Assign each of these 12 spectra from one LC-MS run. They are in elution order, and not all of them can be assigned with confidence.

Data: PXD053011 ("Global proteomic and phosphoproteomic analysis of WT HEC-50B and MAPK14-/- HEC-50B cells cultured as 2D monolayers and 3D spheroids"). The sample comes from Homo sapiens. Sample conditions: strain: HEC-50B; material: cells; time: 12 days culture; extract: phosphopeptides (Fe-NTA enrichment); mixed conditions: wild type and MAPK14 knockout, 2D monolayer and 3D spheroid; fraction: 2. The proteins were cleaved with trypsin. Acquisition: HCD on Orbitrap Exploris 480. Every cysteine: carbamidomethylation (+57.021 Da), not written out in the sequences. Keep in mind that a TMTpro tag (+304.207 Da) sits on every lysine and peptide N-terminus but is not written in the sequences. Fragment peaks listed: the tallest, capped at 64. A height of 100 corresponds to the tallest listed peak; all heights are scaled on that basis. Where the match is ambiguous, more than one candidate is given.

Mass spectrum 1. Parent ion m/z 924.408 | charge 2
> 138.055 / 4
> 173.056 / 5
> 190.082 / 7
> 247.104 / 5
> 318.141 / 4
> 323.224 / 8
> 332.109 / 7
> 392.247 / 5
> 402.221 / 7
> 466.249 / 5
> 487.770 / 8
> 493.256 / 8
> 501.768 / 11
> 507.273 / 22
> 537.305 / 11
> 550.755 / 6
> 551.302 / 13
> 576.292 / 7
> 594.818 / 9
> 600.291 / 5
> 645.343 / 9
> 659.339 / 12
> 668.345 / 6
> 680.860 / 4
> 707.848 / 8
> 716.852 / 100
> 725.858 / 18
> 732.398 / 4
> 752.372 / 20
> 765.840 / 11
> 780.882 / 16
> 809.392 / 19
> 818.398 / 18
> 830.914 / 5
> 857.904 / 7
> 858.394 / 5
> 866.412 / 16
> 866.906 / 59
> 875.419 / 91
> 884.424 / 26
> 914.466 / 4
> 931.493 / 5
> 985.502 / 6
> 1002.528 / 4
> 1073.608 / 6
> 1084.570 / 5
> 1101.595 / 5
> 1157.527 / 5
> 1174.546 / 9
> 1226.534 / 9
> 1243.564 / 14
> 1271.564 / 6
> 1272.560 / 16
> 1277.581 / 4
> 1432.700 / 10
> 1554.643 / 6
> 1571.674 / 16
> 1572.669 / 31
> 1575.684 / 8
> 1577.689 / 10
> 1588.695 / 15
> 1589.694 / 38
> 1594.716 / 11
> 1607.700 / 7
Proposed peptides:
1. SDS[Phospho]RAQAVSEDAGGN (confidence 0.99)
Modifications: phosphorylation on S3
Theoretical neutral mass: 1846.8019 Da
Matched intensity: 50%
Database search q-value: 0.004
Protein match: Eukaryotic translation initiation factor 3 subunit B (EIF3B, P55884)
Taxon: Homo sapiens
Precursor neutral mass: 1846.801 Da
Cleavage: one end was not made by the enzyme
Labelled peaks: {"b11-H3PO4^2+": 716.852, "precursor-H3PO4^2+": 875.419, "b2": 507.273, "b12-H3PO4^2+": 752.372, "b14-H3PO4^2+": 809.392, "b13-H3PO4^2+": 780.882, "y13-H3PO4": 1243.564, "b8-H3PO4^2+": 551.302, "b10-H3PO4^2+": 659.339, "b11^2+": 765.840, "b7-H3PO4^2+": 501.768, "b11-H3PO4": 1432.700, "y12": 1174.546, "b9-H3PO4^2+": 594.818, "int(SED)": 332.109, "b3-H3PO4": 576.292, "y2": 190.082, "b7^2+": 550.755, "y12-NH3": 1157.527, "b8^2+": 600.291, "b8-H3PO4": 1101.595, "b1": 392.247, "y2-NH3": 173.056, "b6-H3PO4": 931.493, "y3": 247.104, "b7-H3PO4": 1002.528, "y4": 318.141, "b4-H3PO4": 732.398}

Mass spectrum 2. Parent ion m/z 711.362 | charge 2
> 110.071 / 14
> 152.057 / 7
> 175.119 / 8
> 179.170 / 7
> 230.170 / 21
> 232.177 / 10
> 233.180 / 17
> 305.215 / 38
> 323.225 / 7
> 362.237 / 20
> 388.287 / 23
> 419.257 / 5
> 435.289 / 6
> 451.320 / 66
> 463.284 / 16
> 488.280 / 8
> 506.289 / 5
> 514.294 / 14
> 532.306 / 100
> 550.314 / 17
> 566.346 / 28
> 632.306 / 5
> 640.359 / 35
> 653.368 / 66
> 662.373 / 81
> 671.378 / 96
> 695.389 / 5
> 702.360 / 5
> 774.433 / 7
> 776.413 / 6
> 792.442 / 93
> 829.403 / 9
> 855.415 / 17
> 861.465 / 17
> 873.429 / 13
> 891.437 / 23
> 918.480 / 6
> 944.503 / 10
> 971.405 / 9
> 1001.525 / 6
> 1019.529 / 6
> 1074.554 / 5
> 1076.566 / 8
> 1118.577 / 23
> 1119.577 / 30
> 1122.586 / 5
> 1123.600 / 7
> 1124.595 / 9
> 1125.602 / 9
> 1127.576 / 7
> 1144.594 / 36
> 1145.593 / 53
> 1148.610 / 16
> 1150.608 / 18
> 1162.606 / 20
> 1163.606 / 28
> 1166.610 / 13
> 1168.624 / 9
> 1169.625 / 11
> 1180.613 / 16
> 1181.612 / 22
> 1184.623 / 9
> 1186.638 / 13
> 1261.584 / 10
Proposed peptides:
1. GTS[Phospho]PEDK (confidence 0.99)
Modifications: phosphorylation on S3
Theoretical neutral mass: 1420.7096 Da
Matched intensity: 38%
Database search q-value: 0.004
Protein match: mRNA (2'-O-methyladenosine-N(6)-)-methyltransferase (PCIF1, Q9H4Z3)
Taxon: Homo sapiens
Precursor neutral mass: 1420.709 Da
Cleavage: one end was not made by the enzyme
Labelled peaks: {"b3-H3PO4": 532.306, "y4": 792.442, "precursor-H3PO4^2+": 662.373, "y1": 451.320, "cleaved tag": 305.215, "y2": 566.346, "b1": 362.237, "y5-H3PO4": 861.465, "b2": 463.284, "b6-H3PO4": 873.429, "b6": 971.405, "y4-H2O": 774.433, "a2": 435.289, "y3": 695.389, "precursor-H2O^2+": 702.360}

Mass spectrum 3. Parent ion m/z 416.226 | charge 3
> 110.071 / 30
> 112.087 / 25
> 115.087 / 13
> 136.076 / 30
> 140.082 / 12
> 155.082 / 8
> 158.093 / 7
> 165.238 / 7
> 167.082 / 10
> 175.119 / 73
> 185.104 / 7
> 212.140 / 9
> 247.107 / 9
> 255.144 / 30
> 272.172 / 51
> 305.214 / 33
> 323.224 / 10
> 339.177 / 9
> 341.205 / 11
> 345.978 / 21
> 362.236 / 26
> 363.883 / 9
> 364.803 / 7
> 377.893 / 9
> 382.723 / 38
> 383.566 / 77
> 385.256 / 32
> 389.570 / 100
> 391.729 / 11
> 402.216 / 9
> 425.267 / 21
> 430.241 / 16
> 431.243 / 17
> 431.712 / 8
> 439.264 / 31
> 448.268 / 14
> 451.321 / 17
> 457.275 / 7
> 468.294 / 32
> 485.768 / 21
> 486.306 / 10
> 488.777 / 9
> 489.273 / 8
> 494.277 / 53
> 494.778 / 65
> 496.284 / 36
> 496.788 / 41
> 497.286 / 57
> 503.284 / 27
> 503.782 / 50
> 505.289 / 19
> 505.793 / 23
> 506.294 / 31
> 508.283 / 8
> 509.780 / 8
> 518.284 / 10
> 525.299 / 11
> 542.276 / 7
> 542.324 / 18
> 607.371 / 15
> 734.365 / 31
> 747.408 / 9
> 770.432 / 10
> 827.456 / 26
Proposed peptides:
1. GYRT[Phospho]LPR (confidence 0.99)
Modifications: phosphorylation on T4
Theoretical neutral mass: 1245.6556 Da
Matched intensity: 35%
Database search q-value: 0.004
Protein match: Pleckstrin homology domain-containing family A member 5 (PLEKHA5, Q9HAU0)
Taxon: Homo sapiens
Precursor neutral mass: 1245.656 Da
Cleavage: one end was not made by the enzyme
Labelled peaks: {"precursor-H3PO4^3+": 383.566, "y1": 175.119, "y2": 272.172, "b4-H3PO4^2+": 382.723, "cleaved tag": 305.214, "y3": 385.256, "y4-H3PO4": 468.294, "b5-H3PO4^2+": 439.264, "y2-NH3": 255.144, "imm. Y": 136.076, "b1": 362.236, "imm. R-NH3": 112.087, "b2": 525.299, "b3^2+": 341.205, "b4^2+": 431.712, "y1-NH3": 158.093}

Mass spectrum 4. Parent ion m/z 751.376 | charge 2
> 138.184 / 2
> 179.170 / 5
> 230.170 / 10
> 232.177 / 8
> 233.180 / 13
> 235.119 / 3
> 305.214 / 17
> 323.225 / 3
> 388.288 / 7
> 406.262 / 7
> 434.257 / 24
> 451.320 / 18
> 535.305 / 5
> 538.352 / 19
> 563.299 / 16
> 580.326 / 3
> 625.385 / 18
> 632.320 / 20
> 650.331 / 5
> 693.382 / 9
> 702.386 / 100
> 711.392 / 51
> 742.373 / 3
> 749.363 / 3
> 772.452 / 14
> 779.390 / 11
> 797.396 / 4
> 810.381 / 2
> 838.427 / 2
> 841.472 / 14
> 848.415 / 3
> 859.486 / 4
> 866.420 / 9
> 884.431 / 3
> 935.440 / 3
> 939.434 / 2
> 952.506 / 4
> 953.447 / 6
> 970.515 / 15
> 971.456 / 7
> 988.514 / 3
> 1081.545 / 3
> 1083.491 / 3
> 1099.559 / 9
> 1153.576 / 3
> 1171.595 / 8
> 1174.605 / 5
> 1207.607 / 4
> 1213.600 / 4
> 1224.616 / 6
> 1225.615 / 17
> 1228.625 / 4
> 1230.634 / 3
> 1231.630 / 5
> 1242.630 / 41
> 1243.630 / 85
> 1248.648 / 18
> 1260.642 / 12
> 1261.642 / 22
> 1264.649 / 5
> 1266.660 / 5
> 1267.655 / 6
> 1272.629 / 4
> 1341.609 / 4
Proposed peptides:
1. EES[Phospho]FSSK (confidence 0.95)
Modifications: phosphorylation on S3
Theoretical neutral mass: 1500.7358 Da
Matched intensity: 42%
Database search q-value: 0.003
Protein match: Lamina-associated polypeptide 2, isoforms beta/gamma (TMPO, P42167)
Taxon: Homo sapiens
Precursor neutral mass: 1500.737 Da
Cleavage: one end was not made by the enzyme
Labelled peaks: {"precursor-H3PO4^2+": 702.386, "b1": 434.257, "b3-H3PO4": 632.320, "y2": 538.352, "y3": 625.385, "y1": 451.320, "cleaved tag": 305.214, "b2": 563.299, "y6-H3PO4": 970.515, "y5-H3PO4": 841.472, "y4": 772.452, "b4-H3PO4": 779.390, "b5-H3PO4": 866.420, "a1": 406.262, "b6-H3PO4": 953.447, "a2": 535.305, "precursor-H2O^2+": 742.373}

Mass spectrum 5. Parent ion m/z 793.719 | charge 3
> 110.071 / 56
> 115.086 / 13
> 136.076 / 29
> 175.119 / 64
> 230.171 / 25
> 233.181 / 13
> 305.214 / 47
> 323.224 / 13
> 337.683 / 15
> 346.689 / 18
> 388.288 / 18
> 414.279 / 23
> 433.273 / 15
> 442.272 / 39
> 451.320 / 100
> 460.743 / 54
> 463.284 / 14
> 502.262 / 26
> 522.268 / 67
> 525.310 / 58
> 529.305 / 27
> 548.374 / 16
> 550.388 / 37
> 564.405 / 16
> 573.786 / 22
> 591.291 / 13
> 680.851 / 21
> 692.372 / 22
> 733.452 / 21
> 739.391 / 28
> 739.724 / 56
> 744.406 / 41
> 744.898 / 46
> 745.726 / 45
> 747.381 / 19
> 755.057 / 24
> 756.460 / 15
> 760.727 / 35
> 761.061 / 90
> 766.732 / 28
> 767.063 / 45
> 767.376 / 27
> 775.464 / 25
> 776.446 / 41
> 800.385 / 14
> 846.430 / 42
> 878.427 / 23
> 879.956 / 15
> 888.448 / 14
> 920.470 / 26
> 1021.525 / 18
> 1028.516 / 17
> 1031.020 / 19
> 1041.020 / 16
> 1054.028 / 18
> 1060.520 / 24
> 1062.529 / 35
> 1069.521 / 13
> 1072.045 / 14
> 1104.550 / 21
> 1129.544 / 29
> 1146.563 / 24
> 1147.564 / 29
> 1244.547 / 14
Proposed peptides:
1. HSYIDTIPQSSRS[Phospho]PSYR picked at isotope +1 (confidence 0.75)
2. anything else (confidence 0.25)
Precursor neutral mass: 2378.135 Da (M+1 peak)
Labelled peaks: {"precursor-H3PO4^3+ isotope": 761.061, "y4": 522.268, "y1": 175.119, "imm. H": 110.071, "b5^2+": 460.743, "cleaved tag": 305.214, "b1": 442.272, "precursor-H3PO4^3+": 760.727, "y10-H3PO4 isotope": 1147.564, "imm. Y": 136.076, "b2": 529.305, "b6-H2O^2+": 502.262, "b5": 920.470, "y10-H3PO4": 1146.563, "a1": 414.279, "b3": 692.372, "y10-H3PO4^2+": 573.786, "y12-H3PO4^2+": 680.851, "y6-H3PO4": 747.381, "b6": 1021.525, "b3^2+": 346.689, "b3-H2O^2+": 337.683, "b13-H3PO4^2+": 879.956, "y10": 1244.547, "y5-H3PO4": 591.291}

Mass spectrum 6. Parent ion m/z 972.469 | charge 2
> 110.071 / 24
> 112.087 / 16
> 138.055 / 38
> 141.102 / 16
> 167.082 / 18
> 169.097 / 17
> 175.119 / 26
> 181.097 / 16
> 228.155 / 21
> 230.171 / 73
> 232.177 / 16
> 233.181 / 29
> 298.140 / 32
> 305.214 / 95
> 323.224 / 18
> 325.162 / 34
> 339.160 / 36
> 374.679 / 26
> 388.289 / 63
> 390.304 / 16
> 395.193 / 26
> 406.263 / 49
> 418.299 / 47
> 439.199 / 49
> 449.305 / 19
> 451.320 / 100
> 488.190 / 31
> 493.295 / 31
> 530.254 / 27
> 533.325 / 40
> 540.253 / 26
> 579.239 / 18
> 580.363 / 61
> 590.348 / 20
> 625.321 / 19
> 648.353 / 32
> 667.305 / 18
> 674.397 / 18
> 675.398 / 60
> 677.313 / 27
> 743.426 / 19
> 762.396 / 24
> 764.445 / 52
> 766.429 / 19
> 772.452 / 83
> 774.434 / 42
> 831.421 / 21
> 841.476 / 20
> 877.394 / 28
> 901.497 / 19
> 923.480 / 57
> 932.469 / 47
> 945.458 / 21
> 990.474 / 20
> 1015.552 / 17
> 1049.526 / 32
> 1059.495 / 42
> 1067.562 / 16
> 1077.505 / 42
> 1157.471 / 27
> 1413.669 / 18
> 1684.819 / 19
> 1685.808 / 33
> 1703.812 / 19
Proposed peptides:
1. IDDNS[Phospho]NGTYEK (confidence 0.99)
Modifications: phosphorylation on S5
Theoretical neutral mass: 1942.9170 Da
Matched intensity: 26%
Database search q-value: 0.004
Protein match: Histone-lysine N-methyltransferase 2C (KMT2C, Q8NEZ4)
Taxon: Homo sapiens
Precursor neutral mass: 1942.923 Da
Cleavage: one end was not made by the enzyme
Labelled peaks: {"y1": 451.320, "cleaved tag": 305.214, "y2": 580.363, "precursor-H3PO4^2+": 923.480, "b1": 418.299, "b2": 533.325, "b3": 648.353, "b4": 762.396, "b5-H3PO4": 831.421, "b6-H3PO4": 945.458, "y3": 743.426, "y5": 901.497, "a1": 390.304}

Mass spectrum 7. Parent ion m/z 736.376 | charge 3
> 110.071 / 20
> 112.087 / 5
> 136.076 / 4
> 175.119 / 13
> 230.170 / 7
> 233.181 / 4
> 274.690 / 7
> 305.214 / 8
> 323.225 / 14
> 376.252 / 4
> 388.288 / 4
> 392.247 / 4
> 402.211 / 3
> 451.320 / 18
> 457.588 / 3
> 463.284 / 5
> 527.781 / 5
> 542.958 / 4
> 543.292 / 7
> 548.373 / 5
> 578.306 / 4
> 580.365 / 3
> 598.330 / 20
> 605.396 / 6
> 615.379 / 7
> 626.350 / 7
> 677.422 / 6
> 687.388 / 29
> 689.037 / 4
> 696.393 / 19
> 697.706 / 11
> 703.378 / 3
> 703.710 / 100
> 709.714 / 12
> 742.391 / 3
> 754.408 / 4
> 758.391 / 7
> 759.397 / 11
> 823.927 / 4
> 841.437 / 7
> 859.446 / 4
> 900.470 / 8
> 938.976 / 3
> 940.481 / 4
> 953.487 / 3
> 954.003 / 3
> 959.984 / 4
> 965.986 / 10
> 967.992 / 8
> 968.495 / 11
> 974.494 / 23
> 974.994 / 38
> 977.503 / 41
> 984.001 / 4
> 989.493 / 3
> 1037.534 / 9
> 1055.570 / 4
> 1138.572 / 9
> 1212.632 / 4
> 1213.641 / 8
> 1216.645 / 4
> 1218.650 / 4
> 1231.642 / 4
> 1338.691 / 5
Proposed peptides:
1. SAYQSITHYRPVSAS[Phospho]R (confidence 0.50)
2. SAYQSITHYRPVS[Phospho]ASR (confidence 0.40)
Protein match: Emerin (EMD, P50402)
Taxon: Homo sapiens
Precursor neutral mass: 2206.106 Da
Labelled peaks, assuming the first: {"precursor-H3PO4^3+": 703.710, "y6-H3PO4": 598.330, "imm. H": 110.071, "y1": 175.119, "cleaved tag": 305.214, "b5": 841.437, "b3": 626.350, "b2": 463.284, "y9-H3PO4^2+": 527.781, "imm. R-NH3": 112.087, "b1": 392.247, "y10-H3PO4^2+": 578.306, "imm. Y": 136.076, "y15-H3PO4^2+": 859.446, "b7": 1055.570, "y14-H3PO4^2+": 823.927, "b4": 754.408, "y13-H3PO4^2+": 742.391, "y4-H3PO4": 402.211}

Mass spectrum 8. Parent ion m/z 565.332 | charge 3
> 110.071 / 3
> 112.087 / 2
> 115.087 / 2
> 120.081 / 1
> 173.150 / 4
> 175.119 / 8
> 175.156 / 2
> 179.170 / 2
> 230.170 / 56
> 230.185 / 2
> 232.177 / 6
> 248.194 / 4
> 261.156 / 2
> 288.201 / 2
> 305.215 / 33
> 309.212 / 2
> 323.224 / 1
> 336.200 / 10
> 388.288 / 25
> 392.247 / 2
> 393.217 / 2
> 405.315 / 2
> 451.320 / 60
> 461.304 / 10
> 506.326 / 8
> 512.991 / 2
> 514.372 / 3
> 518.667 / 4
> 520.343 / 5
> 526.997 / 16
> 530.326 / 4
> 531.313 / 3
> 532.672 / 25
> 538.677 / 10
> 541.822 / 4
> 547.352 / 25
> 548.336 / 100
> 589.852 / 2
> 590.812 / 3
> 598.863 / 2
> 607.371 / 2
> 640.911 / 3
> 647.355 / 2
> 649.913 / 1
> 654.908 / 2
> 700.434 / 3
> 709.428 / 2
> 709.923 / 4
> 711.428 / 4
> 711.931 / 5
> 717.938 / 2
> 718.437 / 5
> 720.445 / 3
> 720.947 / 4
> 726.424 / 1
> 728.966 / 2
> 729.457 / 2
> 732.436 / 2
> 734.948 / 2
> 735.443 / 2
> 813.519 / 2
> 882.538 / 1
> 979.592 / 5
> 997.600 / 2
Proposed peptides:
1. RRPS[Phospho]LGELLLR (confidence 0.90)
Modifications: phosphorylation on S4
Theoretical neutral mass: 1692.9725 Da
Matched intensity: 19%
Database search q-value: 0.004
Protein match: FHF complex subunit HOOK-interacting protein 1B (FHIP1B, Q8N612)
Taxon: Homo sapiens
Precursor neutral mass: 1692.974 Da
Cleavage: one end was not made by the enzyme
Labelled peaks: {"cleaved tag": 305.215, "precursor-H3PO4^3+": 532.672, "y1": 175.119, "y9-H3PO4": 979.592, "b7-H3PO4^2+": 541.822, "y6": 700.434, "b7^2+": 590.812, "y4": 514.372, "b9-H3PO4^2+": 654.908, "b2^2+": 309.212, "imm. R-NH3": 112.087, "y7": 813.519, "b4-H3PO4^2+": 392.247, "y2": 288.201, "b8^2+": 647.355, "y8-H3PO4": 882.538}

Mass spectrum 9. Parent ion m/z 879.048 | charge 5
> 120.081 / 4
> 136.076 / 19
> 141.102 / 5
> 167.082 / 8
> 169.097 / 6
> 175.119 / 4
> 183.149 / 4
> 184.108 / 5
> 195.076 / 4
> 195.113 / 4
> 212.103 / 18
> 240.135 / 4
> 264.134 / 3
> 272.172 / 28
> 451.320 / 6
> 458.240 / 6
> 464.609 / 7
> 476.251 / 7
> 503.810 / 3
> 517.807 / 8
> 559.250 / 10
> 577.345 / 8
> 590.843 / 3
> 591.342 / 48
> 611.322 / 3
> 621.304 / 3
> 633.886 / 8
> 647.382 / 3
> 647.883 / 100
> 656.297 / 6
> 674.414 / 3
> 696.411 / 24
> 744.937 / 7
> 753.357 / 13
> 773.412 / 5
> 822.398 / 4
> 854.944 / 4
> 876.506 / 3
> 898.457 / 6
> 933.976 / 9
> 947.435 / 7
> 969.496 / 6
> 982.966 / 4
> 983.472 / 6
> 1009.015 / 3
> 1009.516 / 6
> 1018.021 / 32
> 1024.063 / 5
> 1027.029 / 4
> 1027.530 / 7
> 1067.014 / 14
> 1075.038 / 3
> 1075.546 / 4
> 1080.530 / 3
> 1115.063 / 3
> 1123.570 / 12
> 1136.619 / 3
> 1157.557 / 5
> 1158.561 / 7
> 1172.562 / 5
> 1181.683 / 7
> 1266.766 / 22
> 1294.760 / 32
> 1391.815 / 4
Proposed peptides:
1. HRPEPLFIPPPPSYNPNPAASYSGATLYQSQLRS[Phospho]PR picked at isotope +1 (confidence 0.65)
2. HRPEPLFIPPPPSYNPNPAASYSGATLYQS[Phospho]QLRSPR picked at isotope +1 (confidence 0.10)
3. HRPEPLFIPPPPSYNPNPAASYS[Phospho]GATLYQSQLRSPR picked at isotope +1 (confidence 0.05)
4. HRPEPLFIPPPPSYNPN[Deamidated]PAASYSGATLYQSQLRS[Phospho]PR (confidence 0.05)
5. anything else (confidence 0.15)
Protein match: Transcriptional-regulating factor 1 (TRERF1, Q96PN7)
Taxon: Homo sapiens
Precursor neutral mass: 4390.204 Da (M+1 peak)
Labelled peaks, assuming the first: {"b8^2+": 647.883, "b7^2+": 591.342, "b8": 1294.760, "y19-H3PO4^2+": 1018.021, "y2": 272.172, "b9^2+": 696.411, "a8": 1266.766, "imm. Y": 136.076, "int(NP)": 212.103, "y19^2+": 1067.014, "y21-H3PO4^2+": 1123.570, "int(PPSYN)": 559.250, "y17-H3PO4^2+": 933.976, "b6^2+": 517.807, "b7": 1181.683, "b10^2+": 744.937, "b9^3+": 464.609, "int(PPPPS)": 476.251, "y17^2+ isotope": 983.472, "int(PA)": 169.097, "y18-H3PO4^2+": 969.496, "y16-H3PO4^2+": 898.457, "y21^2+": 1172.562, "y14-H3PO4^2+": 773.412, "int(NP-CO)": 184.108, "b15^2+": 1024.063, "int(PA-CO)": 141.102, "y17^2+": 982.966, "y20-H3PO4^2+ isotope": 1075.546, "imm. F": 120.081, "y1": 175.119, "y15-H3PO4^2+": 854.944, "int(PAA)": 240.135, "int(PP)": 195.113, "b9": 1391.815, "y14^2+": 822.398, "b13-H2O^2+": 876.506, "y20-H3PO4^2+": 1075.038}

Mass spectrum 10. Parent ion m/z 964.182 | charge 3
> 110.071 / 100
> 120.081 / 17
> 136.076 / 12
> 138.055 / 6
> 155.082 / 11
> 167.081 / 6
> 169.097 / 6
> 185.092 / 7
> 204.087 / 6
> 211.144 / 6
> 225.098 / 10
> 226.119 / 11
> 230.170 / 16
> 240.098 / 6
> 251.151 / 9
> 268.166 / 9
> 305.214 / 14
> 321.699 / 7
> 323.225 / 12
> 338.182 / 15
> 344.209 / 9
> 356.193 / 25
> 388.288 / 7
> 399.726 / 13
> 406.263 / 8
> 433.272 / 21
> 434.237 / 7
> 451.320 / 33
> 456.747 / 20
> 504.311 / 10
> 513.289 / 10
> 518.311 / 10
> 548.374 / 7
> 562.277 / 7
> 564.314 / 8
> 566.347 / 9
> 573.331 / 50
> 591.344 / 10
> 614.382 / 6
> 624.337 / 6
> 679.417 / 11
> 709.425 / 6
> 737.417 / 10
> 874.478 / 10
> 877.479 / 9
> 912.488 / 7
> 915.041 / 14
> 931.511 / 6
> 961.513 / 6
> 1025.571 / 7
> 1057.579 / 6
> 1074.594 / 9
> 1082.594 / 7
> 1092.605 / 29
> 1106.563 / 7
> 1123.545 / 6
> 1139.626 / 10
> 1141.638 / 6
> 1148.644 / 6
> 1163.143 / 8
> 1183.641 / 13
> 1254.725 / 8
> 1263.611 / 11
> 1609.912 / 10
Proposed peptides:
1. QAS[Phospho]PQNLGTPGLLHPQTSPLLHSL (confidence 0.90)
Modifications: phosphorylation on S3
Theoretical neutral mass: 2889.5074 Da
Matched intensity: 57%
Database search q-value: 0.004
Protein match: Multifunctional protein CAD (CAD, P27708)
Taxon: Homo sapiens
Precursor neutral mass: 2889.524 Da
Cleavage: one end was not made by the enzyme
Labelled peaks: {"imm. H": 110.071, "b3-H3PO4": 573.331, "y10": 1092.605, "y3": 356.193, "b1": 433.272, "y3-H2O": 338.182, "cleaved tag": 305.214, "b9-H3PO4": 1183.641, "y6": 679.417, "int(PG)": 155.082, "int(PQ)": 226.119, "b9-H2O": 1263.611, "int(HS)": 225.098, "int(PGLLH)": 518.311, "y15": 1609.912, "b2": 504.311, "y10-H2O": 1074.594, "int(LH)": 251.151, "int(PGL)": 268.166, "b8-H3PO4": 1082.594, "b6-H3PO4": 912.488, "int(SP)": 185.092, "b18^2+": 1106.563, "b7-H3PO4": 1025.571, "int(SP-H2O)": 167.081, "int(PL)": 211.144, "b18-H3PO4^2+": 1057.579, "b7": 1123.545, "precursor-H3PO4^3+": 931.511, "int(PQTSPL)": 624.337}

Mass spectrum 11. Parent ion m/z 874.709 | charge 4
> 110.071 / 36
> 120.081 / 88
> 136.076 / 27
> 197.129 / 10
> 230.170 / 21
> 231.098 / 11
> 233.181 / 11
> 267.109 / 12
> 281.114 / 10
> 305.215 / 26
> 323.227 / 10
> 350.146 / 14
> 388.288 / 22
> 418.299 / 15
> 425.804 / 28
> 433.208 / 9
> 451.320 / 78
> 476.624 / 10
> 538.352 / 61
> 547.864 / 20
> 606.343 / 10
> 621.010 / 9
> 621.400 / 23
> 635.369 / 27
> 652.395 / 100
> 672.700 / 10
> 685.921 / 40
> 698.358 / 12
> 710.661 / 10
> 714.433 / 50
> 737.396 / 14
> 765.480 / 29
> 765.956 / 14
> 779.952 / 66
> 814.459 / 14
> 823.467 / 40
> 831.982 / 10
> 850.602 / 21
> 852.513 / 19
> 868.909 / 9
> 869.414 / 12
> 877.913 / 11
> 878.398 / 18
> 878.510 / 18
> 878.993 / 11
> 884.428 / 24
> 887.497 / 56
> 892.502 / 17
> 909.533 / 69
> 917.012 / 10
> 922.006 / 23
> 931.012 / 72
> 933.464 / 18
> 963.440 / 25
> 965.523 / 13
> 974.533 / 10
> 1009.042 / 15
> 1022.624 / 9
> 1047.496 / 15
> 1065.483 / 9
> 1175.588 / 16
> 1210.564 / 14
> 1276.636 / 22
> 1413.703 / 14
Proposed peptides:
1. LKPFFEGMSQSSS[Phospho]QTEIGSLNSK picked at isotope +1 (confidence 0.35)
2. LKPFFEGMSQS[Phospho]SSQTEIGSLNSK picked at isotope +1 (confidence 0.30)
3. LKPFFEGMSQSS[Phospho]SQTEIGSLNSK picked at isotope +1 (confidence 0.25)
4. LKPFFEGMSQSSSQT[Phospho]EIGSLNSK picked at isotope +1 (confidence 0.05)
Protein match: Phosphofurin acidic cluster sorting protein 1 (PACS1, Q6VY07)
Taxon: Homo sapiens
Precursor neutral mass: 3494.807 Da (M+1 peak)
Labelled peaks, assuming the first: {"y3": 652.395, "imm. F": 120.081, "y1": 451.320, "b11^2+": 931.012, "y6": 909.533, "b8^2+": 779.952, "y2": 538.352, "b10^2+": 887.497, "b7^2+": 714.433, "b6^2+": 685.921, "b9^2+": 823.467, "y4": 765.480, "b2^2+": 425.804, "y3-NH3": 635.369, "cleaved tag": 305.215, "b5^2+": 621.400, "b11-H2O^2+": 922.006, "b2": 850.602, "b4^2+": 547.864, "y5": 852.513, "y6-NH3": 892.502, "b13-H3PO4^2+": 1009.042, "b1": 418.299, "b9-H2O^2+": 814.459, "b20-NH3^2+": 1413.703, "b12-H2O^2+": 965.523, "int(TE)": 231.098, "b12^2+": 974.533, "y7": 1022.624}

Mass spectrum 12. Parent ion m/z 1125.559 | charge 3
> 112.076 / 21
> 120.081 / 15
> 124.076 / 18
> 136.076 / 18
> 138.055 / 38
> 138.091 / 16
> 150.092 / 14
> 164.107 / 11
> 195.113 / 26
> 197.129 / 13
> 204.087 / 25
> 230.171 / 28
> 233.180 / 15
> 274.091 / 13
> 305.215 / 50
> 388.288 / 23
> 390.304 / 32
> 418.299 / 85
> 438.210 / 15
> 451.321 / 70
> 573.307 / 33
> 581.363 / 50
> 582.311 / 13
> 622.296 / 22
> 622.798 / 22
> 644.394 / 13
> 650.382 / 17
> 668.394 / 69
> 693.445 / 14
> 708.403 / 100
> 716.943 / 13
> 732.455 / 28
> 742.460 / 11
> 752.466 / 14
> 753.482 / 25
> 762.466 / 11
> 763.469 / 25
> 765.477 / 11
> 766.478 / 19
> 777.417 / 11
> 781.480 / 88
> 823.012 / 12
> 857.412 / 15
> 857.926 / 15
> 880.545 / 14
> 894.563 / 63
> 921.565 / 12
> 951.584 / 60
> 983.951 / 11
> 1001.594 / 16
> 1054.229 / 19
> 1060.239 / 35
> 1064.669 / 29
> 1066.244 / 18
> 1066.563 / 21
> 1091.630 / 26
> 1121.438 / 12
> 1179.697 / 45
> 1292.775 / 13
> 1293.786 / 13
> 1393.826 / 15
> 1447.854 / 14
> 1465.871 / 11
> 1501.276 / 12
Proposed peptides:
1. LYSLLGIDLTAPSNNSS[Phospho]PRDS[Phospho]PCK picked at isotope +1 (confidence 0.80)
2. LYSLLGIDLTAPS[Phospho]NNSSPRDS[Phospho]PCK picked at isotope +1 (confidence 0.05)
3. LYSLLGIDLTAPSNNS[Phospho]SPRDS[Phospho]PCK picked at isotope +1 (confidence 0.05)
Protein match: Protein strawberry notch homolog 1 (SBNO1, A3KN83)
Taxon: Homo sapiens
Precursor neutral mass: 3373.655 Da (M+1 peak)
Labelled peaks, assuming the first: {"y3": 708.403, "b4": 781.480, "b1": 418.299, "y1": 451.321, "b3": 668.394, "b5": 894.563, "b6": 951.584, "cleaved tag": 305.215, "b2": 581.363, "b8": 1179.697, "y7-H3PO4^2+": 573.307, "a1": 390.304, "b7": 1064.669, "b4-H2O": 763.469, "a4": 753.482, "y7^2+ isotope": 622.798, "y7^2+": 622.296, "imm. Y": 136.076, "b3-H2O": 650.382, "b10": 1393.826, "y4^2+": 438.210, "b9 isotope": 1293.786, "b9": 1292.775}